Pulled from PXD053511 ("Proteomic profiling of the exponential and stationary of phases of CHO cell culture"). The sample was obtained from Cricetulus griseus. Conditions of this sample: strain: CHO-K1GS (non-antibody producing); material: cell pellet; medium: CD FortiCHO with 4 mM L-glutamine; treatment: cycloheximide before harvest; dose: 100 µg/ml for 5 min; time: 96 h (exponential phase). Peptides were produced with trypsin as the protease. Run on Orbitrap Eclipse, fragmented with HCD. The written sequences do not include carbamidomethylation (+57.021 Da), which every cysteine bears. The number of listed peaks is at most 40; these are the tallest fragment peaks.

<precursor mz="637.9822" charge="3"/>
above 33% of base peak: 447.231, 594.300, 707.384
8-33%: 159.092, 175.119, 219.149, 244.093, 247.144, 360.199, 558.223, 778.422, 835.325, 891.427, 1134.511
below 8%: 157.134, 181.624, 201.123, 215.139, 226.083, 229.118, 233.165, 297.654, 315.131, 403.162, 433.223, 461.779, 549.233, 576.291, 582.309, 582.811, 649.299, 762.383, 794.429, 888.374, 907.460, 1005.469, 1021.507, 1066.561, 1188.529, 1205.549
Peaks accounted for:
y1 +R: 175.119
y3 +AN: 360.199
y4 +S: 447.231
y5 +F: 594.300
y5^2: 297.654
y6 +I: 707.384
y7 +A: 778.422
y8 +E: 907.460
y9 +N: 1021.507
b2 +VF: 247.144
b3 +W: 433.223
b5 +TD: 649.299
b6 +L: 762.383
b7 +E: 891.427
b8 +N: 1005.469
b9 +E: 1134.511
b10 +A: 1205.549
y5-H2O: 576.291
b10-NH3: 1188.529
a2: 219.149
int(DL-CO): 201.123
int(EN-H2O): 226.083
int(DL): 229.118
int(EN): 244.093
int(NEA): 315.131
int(WTD): 403.162
imm(W): 159.092
First choice: VFWTDLENEAIFSANR (very high)
Formula: C87H126N22O27; Calculated monoisotopic mass: 1910.9163 Da; Order not shown by the fragments: V1-F2, T4-D5, A14-N15